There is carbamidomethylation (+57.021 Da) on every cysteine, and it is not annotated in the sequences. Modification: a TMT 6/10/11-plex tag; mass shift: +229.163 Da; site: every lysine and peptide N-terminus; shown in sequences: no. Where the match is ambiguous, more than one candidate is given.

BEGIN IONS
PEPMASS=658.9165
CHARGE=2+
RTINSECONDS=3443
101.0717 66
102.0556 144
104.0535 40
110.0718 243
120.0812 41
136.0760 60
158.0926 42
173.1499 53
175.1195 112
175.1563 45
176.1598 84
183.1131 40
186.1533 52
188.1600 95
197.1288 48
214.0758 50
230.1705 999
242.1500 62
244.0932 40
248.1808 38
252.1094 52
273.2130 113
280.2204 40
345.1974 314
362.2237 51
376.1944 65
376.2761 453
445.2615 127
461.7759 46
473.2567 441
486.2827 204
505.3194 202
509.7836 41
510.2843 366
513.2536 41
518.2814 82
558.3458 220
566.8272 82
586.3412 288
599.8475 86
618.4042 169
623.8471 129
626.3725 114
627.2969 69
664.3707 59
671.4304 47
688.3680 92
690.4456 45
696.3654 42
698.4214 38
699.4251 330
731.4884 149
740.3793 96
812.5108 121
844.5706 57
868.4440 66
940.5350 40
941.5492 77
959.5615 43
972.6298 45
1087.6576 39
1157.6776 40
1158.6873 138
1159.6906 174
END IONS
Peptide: DQILLEK
P(correct): 0.50
Next best: DQLLLEK (prob. 0.50)
Leucine and isoleucine cannot be told apart here.
Precursor neutral mass: 1315.818 Da
Interpreted peaks for the first candidate:
immonium Q 101.0717
immonium E 102.0556
cleaved tag 230.1705
b1 345.1974
y1 376.2761
a2 445.2615
b2 473.2567
y2 505.3194
a3 558.3458
b3 586.3412
y3 618.4042
a4 671.4304
b4 699.4251
y4 731.4884
b5 812.5108
y5 844.5706
b6 941.5492
y6 972.6298

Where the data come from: Taxon: Mus musculus. Proteomics of mouse muscle with chronic mTORC1 stimulation through muscle-specific Tsc1 deletion, with or without PKB/Akt stimulation, compared with controls. The study tests how mTORC1 drives ubiquitin-proteasome system stimulation and muscle atrophy. Sample conditions: material: skeletal muscle. Proteins were cut into peptides with trypsin. MS/MS acquired on Q Exactive HF.